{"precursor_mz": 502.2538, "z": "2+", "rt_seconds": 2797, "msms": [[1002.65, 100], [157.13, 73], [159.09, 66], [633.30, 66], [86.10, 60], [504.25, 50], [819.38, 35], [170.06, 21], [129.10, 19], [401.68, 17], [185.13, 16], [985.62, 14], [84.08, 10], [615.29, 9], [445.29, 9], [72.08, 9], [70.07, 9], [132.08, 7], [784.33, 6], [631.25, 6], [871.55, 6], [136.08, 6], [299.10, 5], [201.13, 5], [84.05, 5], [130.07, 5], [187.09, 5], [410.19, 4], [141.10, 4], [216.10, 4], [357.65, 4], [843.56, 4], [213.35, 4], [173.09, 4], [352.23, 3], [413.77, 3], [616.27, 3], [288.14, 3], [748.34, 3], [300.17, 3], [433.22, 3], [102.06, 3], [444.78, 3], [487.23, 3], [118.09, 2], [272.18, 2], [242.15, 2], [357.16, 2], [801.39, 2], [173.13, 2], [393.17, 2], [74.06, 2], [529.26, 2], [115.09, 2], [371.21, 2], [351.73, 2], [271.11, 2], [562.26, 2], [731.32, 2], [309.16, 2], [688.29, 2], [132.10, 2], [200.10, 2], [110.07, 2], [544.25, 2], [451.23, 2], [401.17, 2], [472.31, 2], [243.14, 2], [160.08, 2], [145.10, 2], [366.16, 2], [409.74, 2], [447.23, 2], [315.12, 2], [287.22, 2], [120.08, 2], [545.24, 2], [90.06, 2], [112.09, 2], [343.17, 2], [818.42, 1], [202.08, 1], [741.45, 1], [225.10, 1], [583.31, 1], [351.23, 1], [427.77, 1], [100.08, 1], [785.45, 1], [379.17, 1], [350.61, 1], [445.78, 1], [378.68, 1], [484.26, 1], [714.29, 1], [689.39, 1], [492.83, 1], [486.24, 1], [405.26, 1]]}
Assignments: 84.05 (imm E-H2O) | 86.10 (imm L/I) | 90.06 (y1) | 102.06 (imm E) | 112.09 (imm R-NH3) | 157.13 (a2) | 159.09 (imm W) | 185.13 (b2) | 202.08 (SN internal) | 272.18 (LW-CO internal) | 300.17 (LW internal) | 343.17 (EGR internal) | 371.21 (b3) | 401.68 (y7-NH3²⁺) | 410.19 (y7²⁺) | 447.23 (y4) | 486.24 (y5-H2O) | 487.23 (y5-NH3) | 504.25 (y5) | 615.29 (y6-H2O) | 616.27 (y6-NH3) | 633.30 (y6) | 819.38 (y7)
Putative peptide: ALWEGRSNA
Probability correct: 0.99
Mods: none | Matched intensity: 54% | Cleavages seen: 5 of 8 | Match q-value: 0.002 | Protein match: FERM, ARHGEF and pleckstrin domain-containing protein 1 (FARP1, Q9Y4F1) | Position in protein: 607-615 | Organism: Homo sapiens | Precursor neutral mass: 1002.493 Da

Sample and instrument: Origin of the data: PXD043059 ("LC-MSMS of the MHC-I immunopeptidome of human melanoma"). The sample material stems from Homo sapiens. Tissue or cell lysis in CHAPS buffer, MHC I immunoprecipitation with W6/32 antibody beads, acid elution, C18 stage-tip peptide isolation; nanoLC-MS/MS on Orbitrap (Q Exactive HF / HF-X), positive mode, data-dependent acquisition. Digestion enzyme: none used.